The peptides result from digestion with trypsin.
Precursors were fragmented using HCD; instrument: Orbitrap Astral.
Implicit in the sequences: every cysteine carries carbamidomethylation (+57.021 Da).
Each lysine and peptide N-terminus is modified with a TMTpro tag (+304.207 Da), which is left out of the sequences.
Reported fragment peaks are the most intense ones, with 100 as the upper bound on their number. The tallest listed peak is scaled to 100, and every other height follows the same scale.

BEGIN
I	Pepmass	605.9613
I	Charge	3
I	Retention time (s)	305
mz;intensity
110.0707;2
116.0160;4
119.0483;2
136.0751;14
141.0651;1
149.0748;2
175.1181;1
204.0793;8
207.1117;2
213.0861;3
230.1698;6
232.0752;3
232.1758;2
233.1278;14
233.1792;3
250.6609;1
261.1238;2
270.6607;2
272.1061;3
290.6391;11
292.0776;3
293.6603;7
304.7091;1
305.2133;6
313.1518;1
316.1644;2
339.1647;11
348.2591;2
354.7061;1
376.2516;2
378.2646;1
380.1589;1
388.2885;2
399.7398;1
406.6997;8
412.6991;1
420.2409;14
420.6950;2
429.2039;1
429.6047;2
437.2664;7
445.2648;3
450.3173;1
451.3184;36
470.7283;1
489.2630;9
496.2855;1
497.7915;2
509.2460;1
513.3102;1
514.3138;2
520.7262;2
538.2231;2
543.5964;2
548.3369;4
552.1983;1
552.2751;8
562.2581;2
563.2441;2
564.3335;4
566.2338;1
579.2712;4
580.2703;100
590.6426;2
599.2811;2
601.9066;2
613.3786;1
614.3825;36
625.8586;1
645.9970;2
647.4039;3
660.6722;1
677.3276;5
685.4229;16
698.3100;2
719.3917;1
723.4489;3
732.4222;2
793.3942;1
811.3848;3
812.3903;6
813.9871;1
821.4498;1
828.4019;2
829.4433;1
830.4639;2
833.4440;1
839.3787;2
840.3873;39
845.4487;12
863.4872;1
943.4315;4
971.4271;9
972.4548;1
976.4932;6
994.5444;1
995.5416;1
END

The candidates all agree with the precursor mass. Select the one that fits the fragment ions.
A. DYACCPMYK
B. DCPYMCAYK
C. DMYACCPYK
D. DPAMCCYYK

Candidate B. Series b and y, matched ions: 3 for A, 10 for B, 3 for C and 3 for D.

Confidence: confident, 99%
Fragment ions: 451.32 (y(1)); 614.38 (y(2)); 685.42 (y(3)); 845.45 (y(4)); 976.49 (y(5)); 420.24 (b(1)); 580.27 (b(2)); 677.33 (b(3)); 840.39 (b(4)); 971.43 (b(5)); 562.26 (b(2)-H2O); 552.28 (a(2)); 812.39 (a(4)); 943.43 (a(5)); 204.08 (internal CA-CO); 232.08 (internal CA); 233.13 (internal PY-CO); 261.12 (internal PY); 292.08 (internal MC); 136.08 (imm. Y); 305.21 (intact tag)